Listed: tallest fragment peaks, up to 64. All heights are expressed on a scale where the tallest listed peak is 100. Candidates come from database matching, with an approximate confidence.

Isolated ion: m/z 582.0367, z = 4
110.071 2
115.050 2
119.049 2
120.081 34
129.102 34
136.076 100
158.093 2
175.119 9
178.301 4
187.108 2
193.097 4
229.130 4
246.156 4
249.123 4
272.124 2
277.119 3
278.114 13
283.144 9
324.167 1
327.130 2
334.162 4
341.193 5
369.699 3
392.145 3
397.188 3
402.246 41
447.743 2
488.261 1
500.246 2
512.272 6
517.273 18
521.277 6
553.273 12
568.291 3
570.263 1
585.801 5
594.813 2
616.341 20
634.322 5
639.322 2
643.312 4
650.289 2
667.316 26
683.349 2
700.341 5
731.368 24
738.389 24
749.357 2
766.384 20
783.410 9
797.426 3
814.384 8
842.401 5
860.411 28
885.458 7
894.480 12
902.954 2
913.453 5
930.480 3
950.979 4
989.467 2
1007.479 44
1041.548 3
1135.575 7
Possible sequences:
1. GGYFPSRPDNVKFEDVDGVAR (0.99)
Modifications: none
Molecular formula: C103H153N29O33
Monoisotopic mass: 2324.1186 Da
Error: -0.4 ppm
From protein: Tyrosinase copper-binding domain-containing protein (O3P69_015363, A0AAW0T582)
Residues: 288-308
Measured neutral mass: 2324.118 Da
Cleavage: one end was not made by the enzyme
Ions assigned: {"115.050": "b2", "120.081": "Imm-F", "136.076": "Imm-Y", "158.093": "y1-NH3", "175.119": "y1", "229.130": "y2-NH3", "246.156": "y2", "249.123": "int(FE-CO)", "272.124": "int(VDG)", "277.119": "int(FE)", "278.114": "b3", "327.130": "int(PDN)", "341.193": "int(PSR)", "392.145": "int(FED)", "402.246": "y4", "488.261": "int(FPSR)", "500.246": "y5-NH3", "517.273": "y5", "553.273": "int(PSRPD)", "568.291": "y10^2", "616.341": "y6", "634.322": "y17^3", "667.316": "int(PSRPDN)", "683.349": "y18^3", "731.368": "y7", "842.401": "y8-H2O", "860.411": "y8", "950.979": "y17^2", "989.467": "y9-H2O", "1007.479": "y9", "1135.575": "y10"}

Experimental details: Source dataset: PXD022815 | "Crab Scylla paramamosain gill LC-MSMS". The sample was prepared from Scylla paramamosain. Protein cleavage by trypsin. Spectra from Orbitrap Fusion Lumos, fragmentation method HCD.